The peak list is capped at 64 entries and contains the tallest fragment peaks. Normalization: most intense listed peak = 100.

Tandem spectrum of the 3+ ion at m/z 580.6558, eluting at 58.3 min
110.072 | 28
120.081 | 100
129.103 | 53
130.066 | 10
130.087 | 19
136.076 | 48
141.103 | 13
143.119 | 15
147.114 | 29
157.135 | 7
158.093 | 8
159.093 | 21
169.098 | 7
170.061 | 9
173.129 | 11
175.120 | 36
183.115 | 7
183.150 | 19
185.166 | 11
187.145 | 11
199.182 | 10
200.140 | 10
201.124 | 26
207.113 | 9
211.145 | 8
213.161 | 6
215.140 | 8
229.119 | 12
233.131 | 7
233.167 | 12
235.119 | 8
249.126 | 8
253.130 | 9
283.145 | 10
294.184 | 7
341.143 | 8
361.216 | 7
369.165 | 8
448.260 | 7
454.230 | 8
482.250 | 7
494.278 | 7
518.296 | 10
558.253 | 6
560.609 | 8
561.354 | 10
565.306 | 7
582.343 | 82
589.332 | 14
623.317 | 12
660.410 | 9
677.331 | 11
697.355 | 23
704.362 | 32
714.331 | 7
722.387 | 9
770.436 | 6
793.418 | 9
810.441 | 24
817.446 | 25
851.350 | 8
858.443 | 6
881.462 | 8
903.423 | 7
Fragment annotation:
129.103,y1-H2O
130.087,y1-NH3
147.114,y1
201.124,a2
229.119,b2
454.230,int. PENL
518.296,y5
565.306,b5-H2O
589.332,y6
697.355,b6
704.362,y7
793.418,b7-NH3
810.441,b7
817.446,y8
Putative IDs:
#1 DLKPENLLLDASGNLK 99%
Theoretical neutral mass: 1738.9465 Da; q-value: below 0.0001

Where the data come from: The protease here was trypsin. How were the ions fragmented? By HCD.